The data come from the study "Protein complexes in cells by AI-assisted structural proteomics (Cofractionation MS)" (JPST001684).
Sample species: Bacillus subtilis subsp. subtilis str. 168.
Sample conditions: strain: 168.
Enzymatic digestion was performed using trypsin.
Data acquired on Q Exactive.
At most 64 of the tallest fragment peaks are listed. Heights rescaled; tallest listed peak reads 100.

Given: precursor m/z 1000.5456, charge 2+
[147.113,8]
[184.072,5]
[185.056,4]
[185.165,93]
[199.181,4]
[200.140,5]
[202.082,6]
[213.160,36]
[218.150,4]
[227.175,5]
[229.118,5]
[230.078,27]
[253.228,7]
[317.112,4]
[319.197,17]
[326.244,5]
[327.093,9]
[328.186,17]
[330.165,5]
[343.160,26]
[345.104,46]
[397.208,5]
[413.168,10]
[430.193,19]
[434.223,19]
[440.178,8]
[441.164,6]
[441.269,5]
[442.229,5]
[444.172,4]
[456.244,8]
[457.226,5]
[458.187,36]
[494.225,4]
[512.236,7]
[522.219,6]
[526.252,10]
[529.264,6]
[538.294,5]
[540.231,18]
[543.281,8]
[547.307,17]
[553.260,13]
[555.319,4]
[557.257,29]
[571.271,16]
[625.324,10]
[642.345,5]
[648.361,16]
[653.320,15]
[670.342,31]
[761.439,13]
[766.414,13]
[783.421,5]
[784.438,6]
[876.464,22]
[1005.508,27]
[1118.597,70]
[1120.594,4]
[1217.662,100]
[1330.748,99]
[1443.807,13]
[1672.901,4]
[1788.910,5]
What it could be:
#1 VIDNN[Deamidated]IIVLEDLTLDTAK | very likely
#2 VIDN[Deamidated]NIIVLEDLTLDTAK | long shot
Modified residues: deamidation on N5; Elemental formula: C88H150N20O32; Calculated monoisotopic mass: 1999.0725 Da; Precursor error: +2.1 ppm; Intensity explained: 81%; Residues whose order the peaks leave open: V1-I2
Peak identities (best match):
mz,ion
1217.662,y11
1330.748,y12
185.165,a2
1118.597,y10
345.104,internal-DNN[Deamidated]
213.160,b2
458.187,internal-IDNN[Deamidated]
670.342,b6
557.257,b5
230.078,internal-DN
1005.508,y9
343.160,internal-IDN
876.464,y8
434.223,y4
540.231,b5-NH3
328.186,b3
319.197,y3
547.307,y5
648.361,y6
653.320,b6-NH3
761.439,y7
456.244,internal-NN[Deamidated]II
147.113,y1
202.082,internal-DN-CO
529.264,a5
330.165,internal-DLT
229.118,internal-ID
441.269,internal-N[Deamidated]IIV
227.175,internal-II
442.229,b4
642.345,a6
783.421,b7
200.140,y2-H2O
326.244,internal-IIV
457.226,internal-VLED
218.150,y2
1672.901,y15
199.181,internal-II-CO